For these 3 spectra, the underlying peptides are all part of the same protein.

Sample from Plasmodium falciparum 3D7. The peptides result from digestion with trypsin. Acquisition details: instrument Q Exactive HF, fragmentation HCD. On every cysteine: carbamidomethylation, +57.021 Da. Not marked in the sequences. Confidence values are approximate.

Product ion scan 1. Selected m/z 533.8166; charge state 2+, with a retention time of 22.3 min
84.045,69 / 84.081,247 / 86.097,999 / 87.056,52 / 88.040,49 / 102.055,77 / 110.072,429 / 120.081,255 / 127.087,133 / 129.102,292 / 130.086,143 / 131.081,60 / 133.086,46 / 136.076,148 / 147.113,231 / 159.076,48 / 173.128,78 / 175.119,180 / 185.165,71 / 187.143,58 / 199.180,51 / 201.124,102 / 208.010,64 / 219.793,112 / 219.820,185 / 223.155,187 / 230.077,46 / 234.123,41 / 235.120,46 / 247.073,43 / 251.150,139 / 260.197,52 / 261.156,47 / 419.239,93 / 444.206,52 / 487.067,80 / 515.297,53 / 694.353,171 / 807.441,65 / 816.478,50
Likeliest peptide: HLNSLELIK [99%]
Peak identities:
m/z 147.113: y_1
m/z 260.197: y_2
m/z 816.478: y_7
m/z 251.150: b_2
m/z 694.353: b_6
m/z 807.441: b_7
m/z 129.102: y_1-H2O
m/z 130.086: y_1-NH3
m/z 223.155: a_2
m/z 173.128: int(SL-CO)
m/z 201.124: int(SL)
m/z 444.206: int(NSLE)
m/z 84.045: immonium E-H2O
m/z 84.081: immonium K-NH3
m/z 86.097: immonium L/I
m/z 87.056: immonium N
m/z 102.055: immonium E
m/z 110.072: immonium H

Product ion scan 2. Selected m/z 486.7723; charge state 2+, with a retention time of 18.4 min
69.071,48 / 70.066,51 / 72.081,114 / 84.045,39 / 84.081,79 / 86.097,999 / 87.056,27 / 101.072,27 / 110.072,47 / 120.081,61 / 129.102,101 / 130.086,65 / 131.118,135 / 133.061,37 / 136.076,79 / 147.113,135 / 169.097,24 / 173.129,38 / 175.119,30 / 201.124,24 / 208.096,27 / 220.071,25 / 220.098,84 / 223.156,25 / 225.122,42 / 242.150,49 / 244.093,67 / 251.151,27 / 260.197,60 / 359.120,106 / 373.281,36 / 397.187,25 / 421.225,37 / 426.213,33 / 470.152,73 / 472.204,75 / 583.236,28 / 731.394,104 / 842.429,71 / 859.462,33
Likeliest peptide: IQNEDLIK [99%]
Peak identities:
m/z 147.113: y_1
m/z 260.197: y_2
m/z 373.281: y_3
m/z 731.394: y_6
m/z 242.150: b_2
m/z 129.102: y_1-H2O
m/z 130.086: y_1-NH3
m/z 842.429: y_7-NH3
m/z 421.225: y_7-H2O++
m/z 225.122: b_2-NH3
m/z 583.236: b_5-NH3
m/z 244.093: int(NE)
m/z 359.120: int(NED)
m/z 472.204: int(NEDL)
m/z 84.045: immonium E-H2O
m/z 84.081: immonium K-NH3
m/z 86.097: immonium L/I
m/z 87.056: immonium N
m/z 101.072: immonium Q

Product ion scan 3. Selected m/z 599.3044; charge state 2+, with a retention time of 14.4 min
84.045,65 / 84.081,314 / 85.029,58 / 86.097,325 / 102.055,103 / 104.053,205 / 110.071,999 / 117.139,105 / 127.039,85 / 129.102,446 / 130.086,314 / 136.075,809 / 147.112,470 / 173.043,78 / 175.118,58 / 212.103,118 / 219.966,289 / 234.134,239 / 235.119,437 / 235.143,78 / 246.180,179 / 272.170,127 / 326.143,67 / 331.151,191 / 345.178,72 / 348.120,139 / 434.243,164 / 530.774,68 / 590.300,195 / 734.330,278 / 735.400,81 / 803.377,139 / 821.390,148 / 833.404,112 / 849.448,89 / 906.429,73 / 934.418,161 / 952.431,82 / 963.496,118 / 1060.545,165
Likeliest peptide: HPNNTSIGMVK [99%]
Peak identities:
m/z 147.112: y_1
m/z 246.180: y_2
m/z 434.243: y_4
m/z 735.400: y_7
m/z 849.448: y_8
m/z 963.496: y_9
m/z 1060.545: y_10
m/z 530.774: y_10++
m/z 235.119: b_2
m/z 326.143: b_6++
m/z 821.390: b_8
m/z 952.431: b_9
m/z 129.102: y_1-H2O
m/z 130.086: y_1-NH3
m/z 331.151: b_3-H2O
m/z 803.377: b_8-H2O
m/z 934.418: b_9-H2O
m/z 590.300: precursor-H2O++
m/z 212.103: int(PN)
m/z 84.081: immonium K-NH3
m/z 86.097: immonium L/I
m/z 104.053: immonium M
m/z 110.071: immonium H

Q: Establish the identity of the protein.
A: Uncharacterized protein (PF3D7_0726400, C0H4P4).